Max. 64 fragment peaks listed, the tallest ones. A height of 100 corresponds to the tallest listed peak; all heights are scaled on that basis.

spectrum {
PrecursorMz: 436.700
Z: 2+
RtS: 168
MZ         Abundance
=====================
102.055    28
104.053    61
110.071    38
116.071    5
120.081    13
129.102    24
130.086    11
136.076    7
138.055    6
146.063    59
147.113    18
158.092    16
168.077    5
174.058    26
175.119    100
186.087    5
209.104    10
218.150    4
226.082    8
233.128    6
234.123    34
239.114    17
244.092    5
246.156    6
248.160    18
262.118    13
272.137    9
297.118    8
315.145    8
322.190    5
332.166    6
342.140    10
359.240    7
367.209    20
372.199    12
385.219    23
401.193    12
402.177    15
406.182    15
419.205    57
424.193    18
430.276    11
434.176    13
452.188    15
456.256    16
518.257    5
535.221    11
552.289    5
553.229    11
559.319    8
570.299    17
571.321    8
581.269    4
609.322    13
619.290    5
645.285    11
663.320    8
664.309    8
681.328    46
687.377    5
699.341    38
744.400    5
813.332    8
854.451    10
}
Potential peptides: {"(ac)-MENAHTK": 0.99}
Modifications: acetylation on the N-terminus
Matched intensity: 46%
Bonds covered: 6 of 6
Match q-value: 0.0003
Observed mass: 871.385 Da
Order taken from the database: none
Explained peaks: 102.055 Imm-E, 104.053 Imm-M, 110.071 Imm-H, 129.102 y1-H2O, 130.086 y1-NH3, 146.063 a1, 147.113 y1, 174.058 b1, 248.160 y2, 367.209 y3-H2O, 385.219 y3, 424.193 internal NAHT, 452.188 internal ENAH, 456.256 y4, 552.289 y5-H2O, 570.299 y5, 681.328 y6-H2O, 699.341 y6

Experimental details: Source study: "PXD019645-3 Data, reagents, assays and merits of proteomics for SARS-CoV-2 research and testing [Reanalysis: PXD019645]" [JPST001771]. Sample conditions: material: cells. The digesting enzyme was trypsin. Measurements were performed with Orbitrap Fusion Lumos as the instrument.